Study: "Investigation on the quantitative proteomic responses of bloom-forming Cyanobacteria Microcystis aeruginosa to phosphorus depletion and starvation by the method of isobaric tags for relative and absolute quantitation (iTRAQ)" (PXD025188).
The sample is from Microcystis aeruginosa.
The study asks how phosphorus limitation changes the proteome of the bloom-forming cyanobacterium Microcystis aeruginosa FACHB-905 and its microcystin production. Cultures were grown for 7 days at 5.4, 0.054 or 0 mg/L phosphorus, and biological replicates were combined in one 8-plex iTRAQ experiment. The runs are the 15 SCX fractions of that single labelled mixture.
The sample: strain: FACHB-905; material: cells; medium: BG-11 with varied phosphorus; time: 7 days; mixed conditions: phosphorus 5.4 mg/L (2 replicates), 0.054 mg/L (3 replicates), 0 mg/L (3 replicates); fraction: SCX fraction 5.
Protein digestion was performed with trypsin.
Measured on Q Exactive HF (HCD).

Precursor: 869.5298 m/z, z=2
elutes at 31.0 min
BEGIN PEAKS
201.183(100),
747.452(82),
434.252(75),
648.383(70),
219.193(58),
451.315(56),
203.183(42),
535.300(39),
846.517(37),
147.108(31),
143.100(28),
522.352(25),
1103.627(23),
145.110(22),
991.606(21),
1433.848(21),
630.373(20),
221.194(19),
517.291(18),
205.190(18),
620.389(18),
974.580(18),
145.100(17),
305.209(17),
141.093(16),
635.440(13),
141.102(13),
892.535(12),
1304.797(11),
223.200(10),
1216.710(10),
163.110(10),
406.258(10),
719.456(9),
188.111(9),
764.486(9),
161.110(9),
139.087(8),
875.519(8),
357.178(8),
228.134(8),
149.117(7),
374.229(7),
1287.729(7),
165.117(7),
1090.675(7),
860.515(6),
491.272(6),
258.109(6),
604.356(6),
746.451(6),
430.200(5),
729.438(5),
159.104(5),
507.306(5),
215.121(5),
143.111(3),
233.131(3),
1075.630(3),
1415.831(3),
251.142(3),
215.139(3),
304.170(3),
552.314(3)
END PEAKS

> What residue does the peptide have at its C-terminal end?
K, that is, lysine.

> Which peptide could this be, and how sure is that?
[iTRAQ8plex]-ETLVVQELAK[iTRAQ8plex] (confidence 99%)

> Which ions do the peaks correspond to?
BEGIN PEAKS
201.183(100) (?),
747.452(82) (b4),
434.252(75) (b1),
648.383(70) (b3),
219.193(58) (?),
451.315(56) (y1),
203.183(42) (?),
535.300(39) (b2),
846.517(37) (b5),
147.108(31) (?),
143.100(28) (?),
522.352(25) (y2),
1103.627(23) (b7),
145.110(22) (?),
991.606(21) (y6),
1433.848(21) (?),
630.373(20) (b3-H2O),
221.194(19) (?),
517.291(18) (b2-H2O),
205.190(18) (?),
620.389(18) (a3),
974.580(18) (b6),
145.100(17) (?),
305.209(17) (cleaved tag),
141.093(16) (?),
635.440(13) (y3),
141.102(13) (?),
892.535(12) (y5),
1304.797(11) (y9),
223.200(10) (?),
1216.710(10) (b8),
163.110(10) (?),
406.258(10) (a1),
719.456(9) (a4),
188.111(9) (?),
764.486(9) (y4),
161.110(9) (?),
139.087(8) (?),
875.519(8) (y5-NH3),
357.178(8) (internal VQE),
228.134(8) (internal VQ),
149.117(7) (?),
374.229(7) (?),
1287.729(7) (b9),
165.117(7) (?),
1090.675(7) (y7),
860.515(6) (precursor-H2O²⁺),
491.272(6) (?),
258.109(6) (internal QE),
604.356(6) (?),
746.451(6) (?),
430.200(5) (?),
729.438(5) (b4-H2O),
159.104(5) (?),
507.306(5) (a2),
215.121(5) (?),
143.111(3) (?),
233.131(3) (?),
1075.630(3) (a7),
1415.831(3) (?),
251.142(3) (?),
215.139(3) (internal TL),
304.170(3) (?),
552.314(3) (?)
END PEAKS